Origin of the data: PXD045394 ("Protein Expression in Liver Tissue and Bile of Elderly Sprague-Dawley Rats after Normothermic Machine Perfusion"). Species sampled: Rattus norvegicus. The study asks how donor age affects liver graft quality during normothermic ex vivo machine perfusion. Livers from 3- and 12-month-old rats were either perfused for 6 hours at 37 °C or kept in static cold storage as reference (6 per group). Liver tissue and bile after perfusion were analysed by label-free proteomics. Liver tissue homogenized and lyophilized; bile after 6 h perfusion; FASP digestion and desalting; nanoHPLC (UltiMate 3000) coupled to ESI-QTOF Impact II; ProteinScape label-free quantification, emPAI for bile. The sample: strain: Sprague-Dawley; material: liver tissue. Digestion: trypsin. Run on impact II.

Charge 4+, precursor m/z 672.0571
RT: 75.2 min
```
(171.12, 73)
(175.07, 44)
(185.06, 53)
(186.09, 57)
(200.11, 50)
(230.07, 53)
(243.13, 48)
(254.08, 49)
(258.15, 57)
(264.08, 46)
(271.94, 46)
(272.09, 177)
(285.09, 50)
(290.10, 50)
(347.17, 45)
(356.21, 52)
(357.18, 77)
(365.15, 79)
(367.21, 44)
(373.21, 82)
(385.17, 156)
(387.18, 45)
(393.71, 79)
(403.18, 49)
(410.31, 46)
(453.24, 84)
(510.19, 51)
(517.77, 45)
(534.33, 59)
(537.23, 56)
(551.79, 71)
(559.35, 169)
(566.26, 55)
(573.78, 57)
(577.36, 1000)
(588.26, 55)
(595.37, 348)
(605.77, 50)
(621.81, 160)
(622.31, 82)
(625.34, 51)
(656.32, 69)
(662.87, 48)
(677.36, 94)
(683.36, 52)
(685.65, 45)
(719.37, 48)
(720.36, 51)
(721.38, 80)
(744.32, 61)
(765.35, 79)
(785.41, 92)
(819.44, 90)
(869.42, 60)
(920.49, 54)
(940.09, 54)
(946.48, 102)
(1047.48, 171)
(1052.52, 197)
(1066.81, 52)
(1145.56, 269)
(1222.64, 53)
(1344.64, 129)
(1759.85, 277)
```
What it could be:
* DSSLGGDYMGVHPM(ox)GLFWSMKPEK | uncertain
* DSSLGGDYM(ox)GVHPMGLFWSMKPEK | outside chance
These differ only in where the modification sits.
From protein: Bile acid-CoA:amino acid N-acyltransferase (Baat, Q63276)
Location: 63-86
Marked peaks for the first candidate: [(373.21, "y3+ +PEK"), (719.37, "y6+ +SMK"), (1052.52, "y8+ +FW"), (1222.64, "y10+ +GL"), (1759.85, "y15+"), (290.10, "b3+ +DSS"), (403.18, "b4+ +L"), (517.77, "y8-H2O++"), (185.06, "b2-H2O+"), (272.09, "b3-H2O+"), (385.17, "b4-H2O+"), (175.07, "a2+")]